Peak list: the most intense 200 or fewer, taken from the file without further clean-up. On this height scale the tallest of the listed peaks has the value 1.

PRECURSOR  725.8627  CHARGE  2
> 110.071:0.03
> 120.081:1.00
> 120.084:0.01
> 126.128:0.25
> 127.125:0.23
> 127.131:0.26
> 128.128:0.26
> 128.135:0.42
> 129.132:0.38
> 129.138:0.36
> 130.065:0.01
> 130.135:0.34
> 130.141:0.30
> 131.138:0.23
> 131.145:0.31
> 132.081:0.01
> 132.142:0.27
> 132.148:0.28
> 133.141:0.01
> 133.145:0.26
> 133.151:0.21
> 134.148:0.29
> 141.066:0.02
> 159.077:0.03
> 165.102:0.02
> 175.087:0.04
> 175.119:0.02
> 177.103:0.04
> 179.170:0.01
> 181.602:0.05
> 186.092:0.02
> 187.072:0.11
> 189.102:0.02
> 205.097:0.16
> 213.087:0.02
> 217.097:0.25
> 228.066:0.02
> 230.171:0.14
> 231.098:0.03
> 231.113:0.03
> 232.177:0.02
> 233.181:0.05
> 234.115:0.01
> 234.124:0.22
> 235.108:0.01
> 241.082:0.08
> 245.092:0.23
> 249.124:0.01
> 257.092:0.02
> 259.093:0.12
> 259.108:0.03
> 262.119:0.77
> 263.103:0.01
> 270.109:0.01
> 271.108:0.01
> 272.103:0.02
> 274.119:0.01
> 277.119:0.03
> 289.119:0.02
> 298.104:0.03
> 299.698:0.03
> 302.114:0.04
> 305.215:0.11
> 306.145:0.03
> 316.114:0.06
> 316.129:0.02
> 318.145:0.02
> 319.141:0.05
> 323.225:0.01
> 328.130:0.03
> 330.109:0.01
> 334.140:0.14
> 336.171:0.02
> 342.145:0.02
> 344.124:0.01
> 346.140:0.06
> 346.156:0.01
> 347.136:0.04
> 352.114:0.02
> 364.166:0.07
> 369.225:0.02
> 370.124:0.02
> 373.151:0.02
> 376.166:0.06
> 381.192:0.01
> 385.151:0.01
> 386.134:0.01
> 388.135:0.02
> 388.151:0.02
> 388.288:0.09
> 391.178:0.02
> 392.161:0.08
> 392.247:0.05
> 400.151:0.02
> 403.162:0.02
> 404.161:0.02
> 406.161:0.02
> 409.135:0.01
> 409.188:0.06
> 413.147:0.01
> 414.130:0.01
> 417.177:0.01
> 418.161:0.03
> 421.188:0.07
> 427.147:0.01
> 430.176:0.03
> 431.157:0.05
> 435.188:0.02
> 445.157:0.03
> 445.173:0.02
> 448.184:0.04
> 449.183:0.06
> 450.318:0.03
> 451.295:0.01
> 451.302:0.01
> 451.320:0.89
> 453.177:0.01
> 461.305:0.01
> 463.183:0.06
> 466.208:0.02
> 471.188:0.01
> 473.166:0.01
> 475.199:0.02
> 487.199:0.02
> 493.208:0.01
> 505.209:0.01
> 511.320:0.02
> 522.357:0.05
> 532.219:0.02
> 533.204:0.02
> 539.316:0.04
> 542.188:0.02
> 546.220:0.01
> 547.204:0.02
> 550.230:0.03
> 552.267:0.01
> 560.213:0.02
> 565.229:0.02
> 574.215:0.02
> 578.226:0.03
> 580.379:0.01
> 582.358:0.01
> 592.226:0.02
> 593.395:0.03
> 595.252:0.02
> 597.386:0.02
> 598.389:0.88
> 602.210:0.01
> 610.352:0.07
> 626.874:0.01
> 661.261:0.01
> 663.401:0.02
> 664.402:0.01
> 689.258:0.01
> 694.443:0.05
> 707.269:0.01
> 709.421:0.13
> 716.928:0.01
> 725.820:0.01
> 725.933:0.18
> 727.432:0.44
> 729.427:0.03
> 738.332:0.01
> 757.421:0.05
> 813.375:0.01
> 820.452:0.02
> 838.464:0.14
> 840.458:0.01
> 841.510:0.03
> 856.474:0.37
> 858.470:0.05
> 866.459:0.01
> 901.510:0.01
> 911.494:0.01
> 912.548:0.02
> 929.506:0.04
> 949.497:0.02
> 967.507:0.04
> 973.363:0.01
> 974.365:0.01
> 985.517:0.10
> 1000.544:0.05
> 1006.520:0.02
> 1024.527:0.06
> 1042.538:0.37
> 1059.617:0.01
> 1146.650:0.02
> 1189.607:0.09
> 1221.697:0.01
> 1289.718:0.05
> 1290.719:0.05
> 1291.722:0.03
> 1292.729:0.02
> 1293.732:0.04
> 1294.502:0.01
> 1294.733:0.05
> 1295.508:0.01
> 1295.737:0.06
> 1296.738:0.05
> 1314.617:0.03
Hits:
  FNFGEEEFK(tmtpro)	high, 99%
Chemical formula: C62[13C]7H96N12[15N]2O20
Calculated mass: 1449.7101 Da
Explained intensity: 73%
Cleavages seen: 6 of 8
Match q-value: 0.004
From protein: ATP-dependent RNA helicase DDX1 (Ddx1, Q91VR5)
Position in protein: 240-248
Protein's organism: Mus musculus
Peak labels: 120.081 = imm F, 126.128 = tag reporter, 127.125 = tag reporter, 127.131 = tag reporter, 128.128 = tag reporter, 128.135 = tag reporter, 129.132 = tag reporter, 129.138 = tag reporter, 130.135 = tag reporter, 130.141 = tag reporter, 131.138 = tag reporter, 131.145 = tag reporter, 132.142 = tag reporter, 132.148 = tag reporter, 133.141 = tag reporter, 133.145 = tag reporter, 133.151 = tag reporter, 134.148 = tag reporter, 159.077 = int GE-CO, 177.103 = int FG-CO, 187.072 = int GE, 205.097 = int FG, 231.098 = int EE-CO, 234.124 = a2, 241.082 = int EE-H2O, 245.092 = b2-NH3, 249.124 = int EF-CO, 259.093 = int EE, 259.108 = int EF-H2O, 262.119 = b2, 277.119 = int EF, 298.104 = int GEE-H2O, 305.215 = tag ion, 316.114 = int GEE, 316.129 = int FGE-H2O, 319.141 = int NFG, 334.140 = int FGE, 370.124 = int EEE-H2O, 381.192 = a3, 388.135 = int EEE, 388.151 = int EEF-H2O, 391.178 = b3-H2O, 392.161 = b3-NH3, 406.161 = int EEF, 409.188 = b3, 445.157 = int GEEE, 448.184 = int NFGE, 449.183 = b4-NH3, 451.320 = y1, 463.183 = int FGEE, 466.208 = b4, 578.226 = b5-NH3, 580.379 = y2-H2O, 595.252 = b5, 598.389 = y2, 707.269 = b6-NH3, 709.421 = y3-H2O, 838.464 = y4-H2O, 856.474 = y4, 967.507 = y5-H2O, 985.517 = y5, 1024.527 = y6-H2O, 1042.538 = y6, 1189.607 = y7

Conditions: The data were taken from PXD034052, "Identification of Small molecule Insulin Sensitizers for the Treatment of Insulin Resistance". Sample species: Mus musculus. Reduction, alkylation, SP3 cleanup, trypsin/Lys-C digestion, TMTpro-16plex labelling, pooling, basic pH reverse-phase fractionation (24 fractions, 12 analysed), stage-tip desalting, LC-MS/MS on Orbitrap Eclipse. Digest: trypsin. Fragmentation: HCD; instrument: Orbitrap Eclipse.